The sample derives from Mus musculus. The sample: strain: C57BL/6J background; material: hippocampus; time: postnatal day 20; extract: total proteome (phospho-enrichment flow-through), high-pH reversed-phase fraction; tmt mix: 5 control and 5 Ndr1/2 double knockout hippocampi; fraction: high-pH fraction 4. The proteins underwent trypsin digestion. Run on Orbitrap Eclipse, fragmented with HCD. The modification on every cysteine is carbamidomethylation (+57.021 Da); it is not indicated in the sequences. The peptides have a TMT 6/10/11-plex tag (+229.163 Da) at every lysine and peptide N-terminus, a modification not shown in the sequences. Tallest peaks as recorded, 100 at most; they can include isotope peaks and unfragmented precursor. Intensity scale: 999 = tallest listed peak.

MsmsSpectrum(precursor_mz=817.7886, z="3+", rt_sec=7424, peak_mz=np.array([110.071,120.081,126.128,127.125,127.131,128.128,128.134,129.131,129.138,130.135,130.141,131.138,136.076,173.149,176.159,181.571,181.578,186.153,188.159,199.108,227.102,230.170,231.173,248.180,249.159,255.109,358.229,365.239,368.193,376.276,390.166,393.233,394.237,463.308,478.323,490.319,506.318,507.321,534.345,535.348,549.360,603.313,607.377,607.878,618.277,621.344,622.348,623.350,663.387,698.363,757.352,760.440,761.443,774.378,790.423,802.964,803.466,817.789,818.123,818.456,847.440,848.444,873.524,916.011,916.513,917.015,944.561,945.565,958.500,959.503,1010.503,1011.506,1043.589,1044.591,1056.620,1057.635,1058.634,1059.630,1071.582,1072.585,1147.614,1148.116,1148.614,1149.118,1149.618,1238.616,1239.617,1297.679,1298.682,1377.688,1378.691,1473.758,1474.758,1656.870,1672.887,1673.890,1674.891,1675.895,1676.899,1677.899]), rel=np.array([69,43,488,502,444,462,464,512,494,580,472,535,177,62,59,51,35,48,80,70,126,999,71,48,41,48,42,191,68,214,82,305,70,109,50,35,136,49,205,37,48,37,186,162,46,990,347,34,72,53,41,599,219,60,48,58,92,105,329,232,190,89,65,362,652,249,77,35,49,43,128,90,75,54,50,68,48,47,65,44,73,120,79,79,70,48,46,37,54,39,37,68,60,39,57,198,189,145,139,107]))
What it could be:
1. YLDPEYIDRIAIPEASK 0.99
Mods: only the fixed ones | Calculated mass: 2450.3463 Da | Precursor mass error: -0.9 ppm | Bonds covered: 13 of 16 | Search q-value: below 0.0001 | Taxon: Mus musculus | Neutral mass: 2450.344 Da
Marked peaks:
376.28,y1
463.31,y2
534.35,y3
663.39,y4
760.44,y5
873.52,y6
944.56,y7
607.38,y9++
802.96,y12++
916.01,y14++
393.23,b1
506.32,b2
621.34,b3
847.44,b5
1010.50,b6
1238.62,b8
1377.69,b9-NH3
365.24,a1
478.32,a2
817.79,precursor+++
199.11,internal PE-CO
227.10,internal PE
390.17,internal PEY
618.28,internal PEYID
774.38,internal PEYIDR
136.08,Y immonium
230.17,cleaved tag
126.13,tag reporter
127.13,tag reporter
127.13,tag reporter
128.13,tag reporter
128.13,tag reporter
129.13,tag reporter
129.14,tag reporter
130.14,tag reporter
130.14,tag reporter
131.14,tag reporter
231.17,cleaved tag isotope
394.24,b1 isotope
507.32,b2 isotope
535.35,y3 isotope
607.88,y9++ isotope
622.35,b3 isotope
623.35,b3 2nd isotope
761.44,y5 isotope
803.47,y12++ isotope
848.44,b5 isotope
916.51,y14++ isotope
917.02,y14++ 2nd isotope
945.57,y7 isotope
1011.51,b6 isotope
1239.62,b8 isotope
1378.69,b9-NH3 isotope